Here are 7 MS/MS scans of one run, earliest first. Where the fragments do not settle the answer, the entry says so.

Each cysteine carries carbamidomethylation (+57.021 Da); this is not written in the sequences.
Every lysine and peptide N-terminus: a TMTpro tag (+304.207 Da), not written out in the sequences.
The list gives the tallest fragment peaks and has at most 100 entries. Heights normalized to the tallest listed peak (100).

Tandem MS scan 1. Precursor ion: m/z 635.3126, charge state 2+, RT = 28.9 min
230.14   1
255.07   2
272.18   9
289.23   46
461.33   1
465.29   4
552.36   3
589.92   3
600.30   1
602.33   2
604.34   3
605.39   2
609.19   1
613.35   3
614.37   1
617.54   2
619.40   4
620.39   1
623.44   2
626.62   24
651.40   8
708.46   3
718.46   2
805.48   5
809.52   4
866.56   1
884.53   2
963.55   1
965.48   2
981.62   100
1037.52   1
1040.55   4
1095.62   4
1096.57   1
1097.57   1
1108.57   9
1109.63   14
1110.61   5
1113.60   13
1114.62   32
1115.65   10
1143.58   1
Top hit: CSVGSGENR, likely, 80%
Fragment assignments:
  289.23 y2
  619.40 y6
  805.48 y8
  465.29 b1
  552.36 b2
  651.40 b3
  708.46 b4
  981.62 b7
  1095.62 b8
  272.18 y2-NH3
  963.55 b7-H2O
  623.44 a3
  626.62 p-H2O 2+
  620.39 y6 iso1
  1096.57 b8 iso1

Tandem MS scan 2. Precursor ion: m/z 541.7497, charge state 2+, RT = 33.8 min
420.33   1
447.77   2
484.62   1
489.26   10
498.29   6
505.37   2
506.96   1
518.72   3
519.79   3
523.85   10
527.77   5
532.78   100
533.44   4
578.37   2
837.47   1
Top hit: no confident match

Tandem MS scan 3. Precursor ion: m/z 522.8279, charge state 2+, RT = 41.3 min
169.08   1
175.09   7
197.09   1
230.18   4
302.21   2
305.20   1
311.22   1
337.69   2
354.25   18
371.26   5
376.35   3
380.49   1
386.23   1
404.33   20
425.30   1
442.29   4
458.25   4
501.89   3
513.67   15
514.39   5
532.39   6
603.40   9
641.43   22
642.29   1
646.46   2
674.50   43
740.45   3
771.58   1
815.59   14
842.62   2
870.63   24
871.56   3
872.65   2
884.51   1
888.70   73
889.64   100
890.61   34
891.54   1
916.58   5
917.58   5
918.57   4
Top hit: VQAAPVR, very likely, 95%
Fragment assignments:
  175.09 y1
  371.26 y3
  442.29 y4
  641.43 y6
  404.33 b1
  532.39 b2
  603.40 b3
  674.50 b4
  870.63 b6
  354.25 y3-NH3
  514.39 b2-H2O
  376.35 a1
  842.62 a6
  513.67 p-H2O 2+
  642.29 y6 iso1
  871.56 b6 iso1

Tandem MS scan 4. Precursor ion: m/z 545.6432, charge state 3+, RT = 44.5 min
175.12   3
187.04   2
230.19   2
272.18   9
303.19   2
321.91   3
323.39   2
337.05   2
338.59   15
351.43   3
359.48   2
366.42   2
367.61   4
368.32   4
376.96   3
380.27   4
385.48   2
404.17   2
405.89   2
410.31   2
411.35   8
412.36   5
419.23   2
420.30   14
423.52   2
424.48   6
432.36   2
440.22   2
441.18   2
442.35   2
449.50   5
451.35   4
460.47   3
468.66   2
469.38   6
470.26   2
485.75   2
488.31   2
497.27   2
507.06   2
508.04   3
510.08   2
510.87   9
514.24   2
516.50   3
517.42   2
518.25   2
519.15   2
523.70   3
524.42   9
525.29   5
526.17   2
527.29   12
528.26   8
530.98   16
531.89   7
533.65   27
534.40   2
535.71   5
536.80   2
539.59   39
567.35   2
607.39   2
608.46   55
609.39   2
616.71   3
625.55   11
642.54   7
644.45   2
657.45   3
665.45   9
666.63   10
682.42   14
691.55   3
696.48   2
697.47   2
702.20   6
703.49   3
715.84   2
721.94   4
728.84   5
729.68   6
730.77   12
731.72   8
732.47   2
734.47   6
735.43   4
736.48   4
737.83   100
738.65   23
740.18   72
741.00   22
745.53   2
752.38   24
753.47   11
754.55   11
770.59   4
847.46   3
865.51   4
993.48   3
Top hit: DSTGSLQTIRPR, very likely, 95%
Fragment assignments:
  175.12 y1
  272.18 y2
  642.54 y5
  770.59 y6
  442.35 y7 2+
  420.30 b1
  665.45 b4
  752.38 b5
  865.51 b6
  993.48 b7
  497.27 b7 2+
  682.42 b10 2+
  730.77 b11 2+
  410.31 y3-H2O
  411.35 y3-NH3
  524.42 y4-NH3
  847.46 b6-H2O
  608.46 y11 2+ or b3
  753.47 b5 iso1

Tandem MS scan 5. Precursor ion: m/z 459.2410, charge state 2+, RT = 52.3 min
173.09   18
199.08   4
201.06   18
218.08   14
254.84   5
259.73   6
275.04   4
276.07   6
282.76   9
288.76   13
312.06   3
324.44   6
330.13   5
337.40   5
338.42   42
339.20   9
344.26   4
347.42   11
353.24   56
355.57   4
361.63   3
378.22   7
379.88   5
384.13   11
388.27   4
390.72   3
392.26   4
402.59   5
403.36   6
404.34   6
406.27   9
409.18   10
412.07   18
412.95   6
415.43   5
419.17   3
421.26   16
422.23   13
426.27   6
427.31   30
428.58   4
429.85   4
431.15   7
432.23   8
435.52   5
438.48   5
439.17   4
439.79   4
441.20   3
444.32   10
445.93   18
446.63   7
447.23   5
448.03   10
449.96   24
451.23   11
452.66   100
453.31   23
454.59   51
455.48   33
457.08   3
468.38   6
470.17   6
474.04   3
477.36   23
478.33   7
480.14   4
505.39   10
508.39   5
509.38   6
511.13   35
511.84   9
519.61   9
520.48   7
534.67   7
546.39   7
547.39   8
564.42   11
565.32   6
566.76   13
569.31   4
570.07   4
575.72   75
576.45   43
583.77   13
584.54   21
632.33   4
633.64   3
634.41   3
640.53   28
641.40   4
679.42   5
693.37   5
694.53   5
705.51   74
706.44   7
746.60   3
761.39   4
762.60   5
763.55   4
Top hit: no peptide assigned

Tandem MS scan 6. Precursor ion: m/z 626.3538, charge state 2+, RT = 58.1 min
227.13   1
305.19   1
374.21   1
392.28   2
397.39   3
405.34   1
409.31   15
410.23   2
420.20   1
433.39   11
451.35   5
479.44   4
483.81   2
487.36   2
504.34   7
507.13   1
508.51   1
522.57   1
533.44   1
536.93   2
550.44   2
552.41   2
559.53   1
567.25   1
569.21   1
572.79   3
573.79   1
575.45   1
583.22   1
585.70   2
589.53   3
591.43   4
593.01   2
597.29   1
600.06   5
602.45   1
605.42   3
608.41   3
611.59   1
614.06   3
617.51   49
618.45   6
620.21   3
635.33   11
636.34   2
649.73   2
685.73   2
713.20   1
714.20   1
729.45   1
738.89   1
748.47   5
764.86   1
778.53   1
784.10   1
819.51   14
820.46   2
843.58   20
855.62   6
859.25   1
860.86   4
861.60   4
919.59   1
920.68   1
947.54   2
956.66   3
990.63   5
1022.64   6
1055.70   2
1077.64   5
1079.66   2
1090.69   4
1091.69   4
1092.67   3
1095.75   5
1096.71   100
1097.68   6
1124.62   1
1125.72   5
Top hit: QALPEFSR, very likely, 95%
Fragment assignments:
  409.31 y3
  635.33 y5
  748.47 y6
  819.51 y7
  433.39 b1
  504.34 b2
  843.58 b5
  990.63 b6
  1077.64 b7
  392.28 y3-NH3
  487.36 b2-NH3
  589.53 a3
  410.23 y3 iso1
  636.34 y5 iso1
  820.46 y7 iso1

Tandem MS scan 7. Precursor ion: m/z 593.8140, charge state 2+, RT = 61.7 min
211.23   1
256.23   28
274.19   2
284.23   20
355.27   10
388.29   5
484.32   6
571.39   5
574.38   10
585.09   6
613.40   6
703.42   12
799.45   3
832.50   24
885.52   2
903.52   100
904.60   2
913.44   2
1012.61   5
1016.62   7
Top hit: unknown

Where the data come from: The biological material was derived from Streptomyces venezuelae. The study asks how the response regulator MtrA controls development in Streptomyces venezuelae, whose deletion mutant is bald on R2YE but sporulates on MYM agar. Wild-type and mtrA deletion strains were grown on MYM or R2YE (without glucose) agar and compared by TMT-multiplexed proteomics. Conditions of this sample: strain: NRRL B-65442; material: mycelium from agar colonies; time: 5 days; mixed channels: wild type and mtrA deletion, each on MYM agar and R2YE agar; genome: NZ_CP018074.1. Enzymatic digestion was performed using trypsin. Run on Orbitrap Eclipse, fragmented with CID. Fragment m/z values are accurate only to about 0.5.